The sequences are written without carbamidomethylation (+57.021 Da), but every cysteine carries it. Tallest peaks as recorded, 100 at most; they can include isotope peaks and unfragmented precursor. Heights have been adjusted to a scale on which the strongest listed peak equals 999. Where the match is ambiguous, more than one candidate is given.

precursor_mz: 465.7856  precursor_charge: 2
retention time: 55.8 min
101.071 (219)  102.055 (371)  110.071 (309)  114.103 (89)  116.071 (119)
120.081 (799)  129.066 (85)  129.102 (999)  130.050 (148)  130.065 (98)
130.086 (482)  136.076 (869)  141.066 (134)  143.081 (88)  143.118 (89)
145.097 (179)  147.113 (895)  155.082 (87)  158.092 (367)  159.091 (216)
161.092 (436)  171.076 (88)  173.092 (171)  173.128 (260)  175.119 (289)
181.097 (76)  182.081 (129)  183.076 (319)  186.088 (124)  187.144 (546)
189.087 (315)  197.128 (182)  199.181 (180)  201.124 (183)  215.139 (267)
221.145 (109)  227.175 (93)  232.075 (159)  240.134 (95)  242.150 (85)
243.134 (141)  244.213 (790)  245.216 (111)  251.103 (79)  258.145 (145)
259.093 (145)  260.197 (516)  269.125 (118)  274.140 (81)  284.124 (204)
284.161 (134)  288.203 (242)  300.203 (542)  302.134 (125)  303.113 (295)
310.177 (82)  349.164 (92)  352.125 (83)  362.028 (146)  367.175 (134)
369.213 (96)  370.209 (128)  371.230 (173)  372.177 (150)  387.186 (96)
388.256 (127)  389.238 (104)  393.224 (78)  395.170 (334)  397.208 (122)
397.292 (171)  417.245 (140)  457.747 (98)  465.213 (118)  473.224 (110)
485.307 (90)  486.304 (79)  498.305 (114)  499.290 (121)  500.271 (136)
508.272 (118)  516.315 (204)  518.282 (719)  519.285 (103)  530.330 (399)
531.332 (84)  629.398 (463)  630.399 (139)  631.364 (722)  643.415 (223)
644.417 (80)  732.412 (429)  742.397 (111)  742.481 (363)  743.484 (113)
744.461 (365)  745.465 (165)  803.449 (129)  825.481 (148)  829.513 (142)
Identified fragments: 101.071 is imm Q, 129.102 is y1-H2O, 130.086 is y1-NH3, 147.113 is y1, 161.092 is a2, 171.076 is b2-H2O, 189.087 is b2, 260.197 is y2, 284.161 is b3-H2O, 371.230 is y3-NH3, 388.256 is y3, 498.305 is y4-H2O, 499.290 is y4-NH3, 516.315 is y4, 629.398 is y5, 630.399 is y5 iso1, 742.481 is y6, 743.484 is y6 iso1, 829.513 is y7
Leading candidate: TSLLQQLK
Reliability: 0.99
Elemental formula: C41H75N11O13 | Calculated mass: 929.5546 Da | Explained intensity: 27% | Cleavages seen: 7 of 7 | Source protein: 1-phosphatidylinositol 4-kinase (EHI_148700, C4LT40) | Residues: 804-811 | Precursor neutral mass: 929.557 Da

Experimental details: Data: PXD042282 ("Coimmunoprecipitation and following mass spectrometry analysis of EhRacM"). Organism of origin: Entamoeba histolytica HM-1:IMSS. Recorded for this sample: strain: HM-1:IMSS; material: trophozoites; genotype: HA-EhRacM overexpression; treatment: DSP crosslinking; medium: BIS medium; extract: anti-HA co-immunoprecipitation eluate. Cleavage enzyme: trypsin. MS instrument: Orbitrap Fusion Lumos.